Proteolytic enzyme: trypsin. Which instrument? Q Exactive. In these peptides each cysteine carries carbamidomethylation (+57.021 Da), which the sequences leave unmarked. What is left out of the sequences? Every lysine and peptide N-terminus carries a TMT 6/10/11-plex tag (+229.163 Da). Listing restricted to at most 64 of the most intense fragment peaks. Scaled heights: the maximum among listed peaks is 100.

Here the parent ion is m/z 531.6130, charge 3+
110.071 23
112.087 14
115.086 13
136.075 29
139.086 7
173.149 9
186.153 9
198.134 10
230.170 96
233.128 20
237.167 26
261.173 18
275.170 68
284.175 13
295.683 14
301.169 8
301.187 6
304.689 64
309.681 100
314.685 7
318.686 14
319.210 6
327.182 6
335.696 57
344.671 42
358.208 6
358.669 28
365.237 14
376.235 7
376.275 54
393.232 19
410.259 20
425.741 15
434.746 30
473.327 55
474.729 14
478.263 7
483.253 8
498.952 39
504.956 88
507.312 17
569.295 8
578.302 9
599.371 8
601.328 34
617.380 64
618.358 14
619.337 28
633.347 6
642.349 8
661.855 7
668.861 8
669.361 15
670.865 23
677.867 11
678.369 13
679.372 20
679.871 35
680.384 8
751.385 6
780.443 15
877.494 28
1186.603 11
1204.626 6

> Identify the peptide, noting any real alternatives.
YRS[+79.9663]PYSGPK (confidence 99%)

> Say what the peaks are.
- 309.68: b3-H3PO4^2+
- 230.17: intact tag
- 275.17: b2^2+
- 617.38: y4
- 473.33: y2
- 376.28: y1
- 498.95: p-H3PO4^3+
- 136.08: imm. Y
- 877.49: y6
- 358.67: b3^2+
- 237.17: y2^2+
- 393.23: b1
- 780.44: y5
- 618.36: b3-H3PO4
- 365.24: a1
- 112.09: imm. R-NH3
- 599.37: y4-H2O
- 483.25: b6-H3PO4^2+
- 358.21: b4-H3PO4^2+

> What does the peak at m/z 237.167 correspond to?
m/z 237.167 is labelled y2^2+, which refers to the last 2 residues (PK), charge 2+.